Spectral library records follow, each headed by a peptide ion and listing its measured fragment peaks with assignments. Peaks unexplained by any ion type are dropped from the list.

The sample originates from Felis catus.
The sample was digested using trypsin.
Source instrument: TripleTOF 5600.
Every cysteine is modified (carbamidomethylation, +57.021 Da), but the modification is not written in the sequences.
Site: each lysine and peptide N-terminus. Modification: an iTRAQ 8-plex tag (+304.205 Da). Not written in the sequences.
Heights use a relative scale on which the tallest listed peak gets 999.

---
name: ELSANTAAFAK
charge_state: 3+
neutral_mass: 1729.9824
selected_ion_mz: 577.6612
mass_to_charge: [434.253,451.316,522.356,547.335,616.363,634.384,669.430,687.390,705.407,740.457,794.475,819.450,902.484,920.510,973.507,1062.593]
abundance: [347,999,367,208,166,93,169,86,225,176,78,193,323,142,80,90]
ann: ["b1","y1","y2","b2","b3-H2O","b3","y3","b4-H2O","b4","y4","y5-NH3","b5","b6-H2O","b6","b7-H2O","b8"]
How sure: near certain

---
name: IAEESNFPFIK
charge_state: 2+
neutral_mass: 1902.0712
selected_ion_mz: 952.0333
mass_to_charge: [390.299,418.298,451.316,489.333,618.376,808.537,948.502,955.581,1095.575,1339.699,1452.779,1903.093]
abundance: [116,338,428,118,127,180,185,119,110,143,94,999]
ann: ["a1","b1","y1","b2","b3","y4","b6","y5","b7","b9","b10","precursor"]
How sure: near certain